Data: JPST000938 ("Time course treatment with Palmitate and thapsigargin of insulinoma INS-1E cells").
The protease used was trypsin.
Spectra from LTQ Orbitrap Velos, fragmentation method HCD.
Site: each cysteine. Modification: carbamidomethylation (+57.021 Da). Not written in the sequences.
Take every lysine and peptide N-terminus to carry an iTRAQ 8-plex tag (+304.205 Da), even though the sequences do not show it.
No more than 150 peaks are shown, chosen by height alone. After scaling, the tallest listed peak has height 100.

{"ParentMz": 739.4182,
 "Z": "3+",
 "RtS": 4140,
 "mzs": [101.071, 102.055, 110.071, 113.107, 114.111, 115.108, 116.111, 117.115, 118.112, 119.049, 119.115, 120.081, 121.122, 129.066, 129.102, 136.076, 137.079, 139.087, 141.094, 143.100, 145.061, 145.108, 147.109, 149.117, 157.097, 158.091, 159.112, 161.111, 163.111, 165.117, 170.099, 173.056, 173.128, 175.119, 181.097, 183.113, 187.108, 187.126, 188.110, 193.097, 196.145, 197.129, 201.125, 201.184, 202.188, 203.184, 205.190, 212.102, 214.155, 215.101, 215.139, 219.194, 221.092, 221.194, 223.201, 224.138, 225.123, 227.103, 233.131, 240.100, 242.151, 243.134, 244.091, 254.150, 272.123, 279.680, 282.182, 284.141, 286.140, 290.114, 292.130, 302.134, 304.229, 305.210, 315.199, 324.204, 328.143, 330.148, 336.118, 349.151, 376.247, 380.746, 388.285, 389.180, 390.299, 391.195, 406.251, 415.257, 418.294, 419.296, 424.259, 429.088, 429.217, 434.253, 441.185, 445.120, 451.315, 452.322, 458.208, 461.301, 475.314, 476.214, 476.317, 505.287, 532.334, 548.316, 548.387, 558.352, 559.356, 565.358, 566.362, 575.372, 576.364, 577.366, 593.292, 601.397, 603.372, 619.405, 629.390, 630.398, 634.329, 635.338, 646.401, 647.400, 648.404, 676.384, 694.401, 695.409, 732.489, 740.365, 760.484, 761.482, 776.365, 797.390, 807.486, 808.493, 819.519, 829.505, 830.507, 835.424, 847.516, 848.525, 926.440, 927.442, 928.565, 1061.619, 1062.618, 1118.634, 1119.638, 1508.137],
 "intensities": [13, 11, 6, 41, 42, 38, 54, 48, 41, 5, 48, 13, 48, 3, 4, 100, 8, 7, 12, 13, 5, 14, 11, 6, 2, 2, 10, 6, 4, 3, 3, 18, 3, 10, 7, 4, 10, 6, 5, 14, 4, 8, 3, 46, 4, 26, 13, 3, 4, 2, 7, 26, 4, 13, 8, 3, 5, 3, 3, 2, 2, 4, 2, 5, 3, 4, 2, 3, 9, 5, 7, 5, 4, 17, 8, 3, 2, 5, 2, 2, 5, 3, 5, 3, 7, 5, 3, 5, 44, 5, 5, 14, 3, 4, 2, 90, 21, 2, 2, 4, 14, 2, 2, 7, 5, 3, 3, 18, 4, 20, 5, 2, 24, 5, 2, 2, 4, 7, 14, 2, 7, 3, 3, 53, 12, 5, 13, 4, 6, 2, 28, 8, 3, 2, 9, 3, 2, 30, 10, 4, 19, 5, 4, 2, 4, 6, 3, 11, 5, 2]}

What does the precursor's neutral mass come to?
M = (m/z − 1.00728) × 3 = 2215.233 Da.

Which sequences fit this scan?
#1 LGTALSVDGYQLENK	near certain, 99%

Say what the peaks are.
mz,ion
451.315,y_1
565.358,y_2
694.401,y_3
807.486,y_4
418.294,b_1
475.314,b_2
576.364,b_3
647.400,b_4
760.484,b_5
847.516,b_6
1061.619,b_8
1118.634,b_9
676.384,y_3-H2O
558.352,b_3-H2O
629.390,b_4-H2O
829.505,b_6-H2O
928.565,b_7-H2O
390.299,a_1
619.405,a_4
732.489,a_5
819.519,a_6
145.061,internal DG-CO
159.112,internal SV-CO
173.056,internal DG
173.128,internal LS-CO
183.113,internal LS-H2O
187.108,internal SV
193.097,internal GY-CO
201.125,internal LS
214.155,internal QL-CO
215.101,internal VD
215.139,internal LE-CO
221.092,internal GY
225.123,internal LE-H2O
242.151,internal QL
243.134,internal LE
244.091,internal EN
272.123,internal VDG
292.130,internal YQ
302.134,internal SVD
336.118,internal DGY
349.151,internal GYQ
101.071,Imm-Q
102.055,Imm-E
136.076,Imm-Y
305.210,cleaved tag
113.107,reporter
114.111,reporter
115.108,reporter
116.111,reporter
117.115,reporter
118.112,reporter
119.115,reporter
121.122,reporter
137.079,Imm-Y iso1
419.296,b_1 iso1
452.322,y_1 iso1
476.317,b_2 iso1
559.356,b_3-H2O iso1
566.362,y_2 iso1
577.366,b_3 iso1
630.398,b_4-H2O iso1
648.404,b_4 iso1
695.409,y_3 iso1
761.482,b_5 iso1
808.493,y_4 iso1
830.507,b_6-H2O iso1
848.525,b_6 iso1
1062.618,b_8 iso1
1119.638,b_9 iso1

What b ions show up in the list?
b1, b2, b3, b4, b5, b6, b8 and b9.

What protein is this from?
Myomegalin (Pde4dip, Q9WUJ3, Rattus norvegicus), residues 1182 to 1196 (other genes whose proteins hold it: 1).